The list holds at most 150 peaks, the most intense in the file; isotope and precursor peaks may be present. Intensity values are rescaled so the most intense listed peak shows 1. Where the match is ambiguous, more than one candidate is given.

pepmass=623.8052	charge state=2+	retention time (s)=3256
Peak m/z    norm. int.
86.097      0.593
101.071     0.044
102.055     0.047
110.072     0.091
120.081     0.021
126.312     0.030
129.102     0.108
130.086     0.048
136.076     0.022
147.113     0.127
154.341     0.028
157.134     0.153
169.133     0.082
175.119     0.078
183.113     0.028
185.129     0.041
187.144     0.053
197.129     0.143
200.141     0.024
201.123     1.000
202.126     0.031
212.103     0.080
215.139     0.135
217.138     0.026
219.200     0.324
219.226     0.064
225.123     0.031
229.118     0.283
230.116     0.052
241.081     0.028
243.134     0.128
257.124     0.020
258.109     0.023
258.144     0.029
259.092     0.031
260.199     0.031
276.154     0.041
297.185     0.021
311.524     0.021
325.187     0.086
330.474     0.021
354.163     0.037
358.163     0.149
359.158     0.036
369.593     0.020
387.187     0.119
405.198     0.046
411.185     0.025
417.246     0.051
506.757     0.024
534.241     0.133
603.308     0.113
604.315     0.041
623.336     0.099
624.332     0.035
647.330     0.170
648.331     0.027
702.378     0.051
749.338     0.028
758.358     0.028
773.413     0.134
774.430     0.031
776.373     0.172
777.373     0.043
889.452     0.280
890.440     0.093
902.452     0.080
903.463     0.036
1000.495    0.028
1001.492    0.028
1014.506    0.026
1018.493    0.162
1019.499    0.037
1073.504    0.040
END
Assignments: 147.113 = y1 +K; 276.154 = y2 +E; 405.198 = y3 +E; 534.241 = y4 +E; 647.330 = y5 +L; 776.373 = y6 +E; 889.452 = y7 +L; 1018.493 = y8 +E; 229.118 = b2 +DL; 358.163 = b3 +E; 129.102 = y1-H2O; 130.086 = y1-NH3; 258.144 = y2-H2O; 387.187 = y3-H2O; 758.358 = y6-H2O; 201.123 = a2; 225.123 = internal LE-H2O; 241.081 = internal EE-H2O; 243.134 = internal LE; 259.092 = internal EE; 86.097 = Imm-L/I; 102.055 = Imm-E; 202.126 = a2 isotope; 648.331 = y5 isotope; 777.373 = y6 isotope; 1019.499 = y8 isotope
First choice: DLELELEEEK (confident)
PTMs: none; Molecular formula: C53H87N11O23; Theoretical neutral mass: 1245.5976 Da; Intensity explained: 58%; Bond coverage: 8 of 9; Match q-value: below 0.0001; From protein: Paramyosin, long form (Prm, P35415); Location: 751-760; Observed mass: 1245.596 Da; Residues whose order the peaks leave open: D1-L2
Another precursor seems to contribute: LTQEAVADLER/2 at m/z 622.83, with 175.119 = y1; 215.139 = b2; 417.246 = y3; 603.308 = y5; 702.378 = y6; 773.413 = y7; 902.452 = y8

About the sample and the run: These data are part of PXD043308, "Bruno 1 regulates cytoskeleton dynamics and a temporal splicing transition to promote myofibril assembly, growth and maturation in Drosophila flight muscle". The biological source of the sample is Drosophila melanogaster. Sample conditions: material: flight muscle. Digestion was done with trypsin. Spectra were acquired by HCD fragmentation; the instrument was Q Exactive HF.